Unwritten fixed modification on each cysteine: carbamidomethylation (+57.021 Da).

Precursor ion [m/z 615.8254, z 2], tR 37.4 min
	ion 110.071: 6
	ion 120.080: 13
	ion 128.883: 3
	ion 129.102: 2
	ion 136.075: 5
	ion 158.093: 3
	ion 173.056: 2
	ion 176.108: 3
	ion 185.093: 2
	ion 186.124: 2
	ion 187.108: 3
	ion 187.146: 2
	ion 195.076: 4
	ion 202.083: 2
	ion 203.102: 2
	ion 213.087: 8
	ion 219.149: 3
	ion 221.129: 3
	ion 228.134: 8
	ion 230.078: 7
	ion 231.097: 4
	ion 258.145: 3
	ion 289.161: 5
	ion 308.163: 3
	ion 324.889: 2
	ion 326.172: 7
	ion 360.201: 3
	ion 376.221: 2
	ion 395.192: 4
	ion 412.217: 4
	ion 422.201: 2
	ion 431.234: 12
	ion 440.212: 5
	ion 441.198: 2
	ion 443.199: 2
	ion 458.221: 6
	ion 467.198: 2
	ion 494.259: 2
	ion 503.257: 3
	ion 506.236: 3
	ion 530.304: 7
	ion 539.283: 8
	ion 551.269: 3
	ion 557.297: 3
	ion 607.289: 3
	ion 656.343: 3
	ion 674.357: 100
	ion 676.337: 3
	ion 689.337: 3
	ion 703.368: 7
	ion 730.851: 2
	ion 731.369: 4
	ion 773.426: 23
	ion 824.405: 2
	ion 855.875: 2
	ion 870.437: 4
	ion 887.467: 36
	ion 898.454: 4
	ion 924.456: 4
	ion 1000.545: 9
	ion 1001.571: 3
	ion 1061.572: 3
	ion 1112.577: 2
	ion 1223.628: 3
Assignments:
289.161	y3
360.201	y4
431.234	y5
530.304	y6
674.357	y8
773.426	y9
887.467	y10
1000.545	y11
231.097	b2
458.221	b4
557.297	b5
158.093	y1-NH3
656.343	y8-H2O
870.437	y10-NH3
213.087	b2-H2O
326.172	b3-H2O
440.212	b4-H2O
441.198	b4-NH3
539.283	b5-H2O
203.102	a2
187.108	internal SV
228.134	internal LN
258.145	internal SVA
Leading candidate: ETLNVGSVAAGGR [very strong, 99%]
Modifications: none
Precursor mass error: -0.1 ppm
Intensity explained: 65%
Bond coverage: 8 of 12
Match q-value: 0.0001
Precursor neutral mass: 1229.636 Da
Order taken from the database: E1-T2, G6-S7, G11-R13

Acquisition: Species of origin: Rattus norvegicus. Cleavage enzyme: trypsin. The instrument was Orbitrap Exploris 480, and the fragmentation method was HCD.